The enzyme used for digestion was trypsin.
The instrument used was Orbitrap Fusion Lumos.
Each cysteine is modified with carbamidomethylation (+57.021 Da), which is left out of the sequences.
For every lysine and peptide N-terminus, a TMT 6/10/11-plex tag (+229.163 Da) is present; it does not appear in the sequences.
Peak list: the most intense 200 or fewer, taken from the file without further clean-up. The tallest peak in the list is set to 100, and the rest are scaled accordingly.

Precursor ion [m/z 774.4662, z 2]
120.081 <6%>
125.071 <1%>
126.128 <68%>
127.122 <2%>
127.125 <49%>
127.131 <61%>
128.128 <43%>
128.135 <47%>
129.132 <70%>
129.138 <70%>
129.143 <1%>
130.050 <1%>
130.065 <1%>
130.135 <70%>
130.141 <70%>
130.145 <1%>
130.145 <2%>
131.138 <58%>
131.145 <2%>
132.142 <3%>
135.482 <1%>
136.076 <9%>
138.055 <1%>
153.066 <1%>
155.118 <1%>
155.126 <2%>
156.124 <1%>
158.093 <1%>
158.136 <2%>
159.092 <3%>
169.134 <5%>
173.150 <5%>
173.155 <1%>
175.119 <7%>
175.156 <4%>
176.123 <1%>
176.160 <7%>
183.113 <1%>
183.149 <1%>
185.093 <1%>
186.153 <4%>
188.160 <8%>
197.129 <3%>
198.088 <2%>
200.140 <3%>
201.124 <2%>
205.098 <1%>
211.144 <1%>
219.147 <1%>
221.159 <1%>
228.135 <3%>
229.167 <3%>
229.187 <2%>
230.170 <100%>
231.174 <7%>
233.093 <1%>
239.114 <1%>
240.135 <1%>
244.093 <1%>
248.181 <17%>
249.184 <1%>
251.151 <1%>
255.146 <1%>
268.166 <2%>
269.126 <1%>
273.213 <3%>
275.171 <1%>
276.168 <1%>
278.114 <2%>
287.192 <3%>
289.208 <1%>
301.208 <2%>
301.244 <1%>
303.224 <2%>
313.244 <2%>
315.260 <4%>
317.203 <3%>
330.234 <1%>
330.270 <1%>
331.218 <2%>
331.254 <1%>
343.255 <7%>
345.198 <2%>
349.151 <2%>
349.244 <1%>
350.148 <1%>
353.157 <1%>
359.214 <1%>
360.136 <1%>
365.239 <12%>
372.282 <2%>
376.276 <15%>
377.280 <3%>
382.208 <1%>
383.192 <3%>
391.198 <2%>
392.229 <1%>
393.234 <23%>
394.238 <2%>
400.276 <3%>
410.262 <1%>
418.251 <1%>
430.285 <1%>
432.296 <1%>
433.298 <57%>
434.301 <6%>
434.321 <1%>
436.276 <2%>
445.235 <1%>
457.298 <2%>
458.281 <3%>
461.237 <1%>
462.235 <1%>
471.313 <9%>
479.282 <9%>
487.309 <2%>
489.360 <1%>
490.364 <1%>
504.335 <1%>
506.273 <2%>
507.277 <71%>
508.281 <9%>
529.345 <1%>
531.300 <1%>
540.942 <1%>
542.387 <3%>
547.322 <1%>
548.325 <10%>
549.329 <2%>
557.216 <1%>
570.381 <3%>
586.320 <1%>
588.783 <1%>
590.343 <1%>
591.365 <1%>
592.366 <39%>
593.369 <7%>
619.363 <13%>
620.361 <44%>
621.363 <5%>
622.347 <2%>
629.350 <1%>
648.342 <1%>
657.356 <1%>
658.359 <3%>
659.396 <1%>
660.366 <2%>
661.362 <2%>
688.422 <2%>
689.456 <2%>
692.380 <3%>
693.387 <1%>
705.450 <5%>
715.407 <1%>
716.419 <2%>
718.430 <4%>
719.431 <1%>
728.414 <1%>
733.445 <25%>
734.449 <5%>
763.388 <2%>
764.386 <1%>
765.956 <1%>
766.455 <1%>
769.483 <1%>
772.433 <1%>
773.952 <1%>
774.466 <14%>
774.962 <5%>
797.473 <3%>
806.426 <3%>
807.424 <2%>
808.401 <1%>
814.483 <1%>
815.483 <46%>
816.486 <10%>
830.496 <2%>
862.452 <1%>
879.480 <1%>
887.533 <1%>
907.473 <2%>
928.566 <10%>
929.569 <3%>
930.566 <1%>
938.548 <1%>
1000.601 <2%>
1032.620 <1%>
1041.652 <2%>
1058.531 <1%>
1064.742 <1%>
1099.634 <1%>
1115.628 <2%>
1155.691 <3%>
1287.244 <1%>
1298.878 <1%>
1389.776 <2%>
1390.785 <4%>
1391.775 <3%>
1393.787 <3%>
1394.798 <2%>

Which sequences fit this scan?
YNILPVADGK
Estimated probability: 99%

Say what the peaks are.
m/z 126.128: tag reporter
m/z 127.122: tag reporter
m/z 127.125: tag reporter
m/z 127.131: tag reporter
m/z 128.128: tag reporter
m/z 128.135: tag reporter
m/z 129.132: tag reporter
m/z 129.138: tag reporter
m/z 129.143: tag reporter
m/z 130.135: tag reporter
m/z 130.141: tag reporter
m/z 130.145: tag reporter
m/z 130.145: tag reporter
m/z 131.138: tag reporter
m/z 131.145: tag reporter
m/z 132.142: tag reporter 13C
m/z 136.076: imm Y
m/z 169.134: internal PV-28
m/z 183.149: internal LP-28
m/z 197.129: internal PV
m/z 200.140: internal NI-28
m/z 211.144: internal LP
m/z 228.135: internal NI
m/z 230.170: intact tag
m/z 231.174: intact tag 13C
m/z 244.093: internal ADG
m/z 268.166: internal PVA
m/z 365.239: a1
m/z 376.276: y1
m/z 377.280: y1 13C
m/z 383.192: internal PVAD
m/z 393.234: b1
m/z 394.238: b1 13C
m/z 433.298: y2
m/z 434.301: y2 13C
m/z 479.282: a2
m/z 507.277: b2
m/z 508.281: b2 13C
m/z 531.300: y3-17
m/z 548.325: y3
m/z 549.329: y3 13C
m/z 592.366: a3
m/z 593.369: a3 13C
m/z 619.363: y4
m/z 620.361: b3
m/z 621.363: b3 13C
m/z 705.450: a4
m/z 716.419: b4-17
m/z 718.430: y5
m/z 719.431: y5 13C
m/z 733.445: b4
m/z 734.449: b4 13C
m/z 765.956: prec-17^2
m/z 766.455: prec-17^2 13C
m/z 774.466: prec^2
m/z 774.962: prec^2 13C
m/z 797.473: y6-18
m/z 815.483: y6
m/z 816.486: y6 13C
m/z 830.496: b5
m/z 928.566: y7
m/z 929.569: y7 13C
m/z 930.566: y7 13C2
m/z 1000.601: b7
m/z 1041.652: y8
m/z 1115.628: b8
m/z 1155.691: y9

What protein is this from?
Pregnancy zone protein (Pzp, Q61838), residues 1348 to 1357.

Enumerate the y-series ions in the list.
y1, y2, y3, y4, y5, y6, y7, y8 and y9.

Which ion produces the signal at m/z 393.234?
The ion b1 accounts for m/z 393.234: the first residue (Y), charge 1+.